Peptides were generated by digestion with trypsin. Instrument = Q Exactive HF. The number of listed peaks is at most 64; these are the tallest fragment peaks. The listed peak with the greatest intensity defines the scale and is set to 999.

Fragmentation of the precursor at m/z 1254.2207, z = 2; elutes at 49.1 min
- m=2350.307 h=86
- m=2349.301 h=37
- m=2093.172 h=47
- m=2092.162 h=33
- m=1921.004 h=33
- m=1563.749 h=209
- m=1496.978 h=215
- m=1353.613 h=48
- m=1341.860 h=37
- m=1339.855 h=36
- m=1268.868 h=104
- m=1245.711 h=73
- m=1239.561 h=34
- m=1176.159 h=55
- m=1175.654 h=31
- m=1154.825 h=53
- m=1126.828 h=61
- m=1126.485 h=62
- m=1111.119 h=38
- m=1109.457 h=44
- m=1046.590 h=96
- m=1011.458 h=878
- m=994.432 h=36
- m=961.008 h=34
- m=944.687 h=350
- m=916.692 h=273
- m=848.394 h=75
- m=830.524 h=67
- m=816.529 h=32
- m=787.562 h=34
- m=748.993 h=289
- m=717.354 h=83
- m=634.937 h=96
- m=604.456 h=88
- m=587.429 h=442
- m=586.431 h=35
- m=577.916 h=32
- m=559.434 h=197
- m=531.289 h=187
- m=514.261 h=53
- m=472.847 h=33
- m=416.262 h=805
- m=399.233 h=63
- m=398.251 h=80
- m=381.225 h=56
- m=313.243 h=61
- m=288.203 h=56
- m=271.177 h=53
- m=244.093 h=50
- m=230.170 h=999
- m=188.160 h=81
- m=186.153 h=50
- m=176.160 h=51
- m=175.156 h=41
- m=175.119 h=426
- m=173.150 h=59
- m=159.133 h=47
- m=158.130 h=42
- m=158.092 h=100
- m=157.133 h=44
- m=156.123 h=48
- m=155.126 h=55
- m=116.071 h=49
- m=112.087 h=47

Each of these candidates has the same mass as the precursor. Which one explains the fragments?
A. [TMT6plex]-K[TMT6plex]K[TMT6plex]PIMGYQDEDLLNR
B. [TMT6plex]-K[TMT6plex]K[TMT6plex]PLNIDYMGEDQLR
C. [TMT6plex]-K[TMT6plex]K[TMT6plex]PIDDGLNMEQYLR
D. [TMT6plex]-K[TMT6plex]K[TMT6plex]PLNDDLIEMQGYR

Result: B, [TMT6plex]-K[TMT6plex]K[TMT6plex]PLNIDYMGEDQLR. Matches among the b and y ions: 8 for A, 22 for B, 9 for C and 10 for D.

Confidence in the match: 99%
Peak identities: {"230.170": "whole tag", "1011.458": "y(8)", "416.262": "y(3)", "587.429": "b(1)", "175.119": "y(1)", "944.687": "b(2)", "748.993": "b(7)^2", "916.692": "a(2)", "1496.978": "b(7)", "1563.749": "y(13)", "559.434": "a(1)", "531.289": "y(4)", "1268.868": "b(5)", "158.092": "y(1)-17", "1046.590": "b(12)^2", "717.354": "y(6)", "398.251": "y(3)-18", "848.394": "y(7)", "1245.711": "prec-17^2", "830.524": "b(8)^2", "399.233": "y(3)-17", "1126.485": "y(9)", "1126.828": "a(4)", "288.203": "y(2)", "271.177": "y(2)-17", "514.261": "y(4)-17", "1154.825": "b(4)", "244.093": "int. DQ", "1353.613": "y(11)", "112.087": "imm(R-17)", "2093.172": "b(12) 13C", "1109.457": "y(9)-17", "994.432": "y(8)-17", "961.008": "y(14)^2", "1239.561": "y(10)", "1921.004": "y(14)", "2092.162": "b(12)"}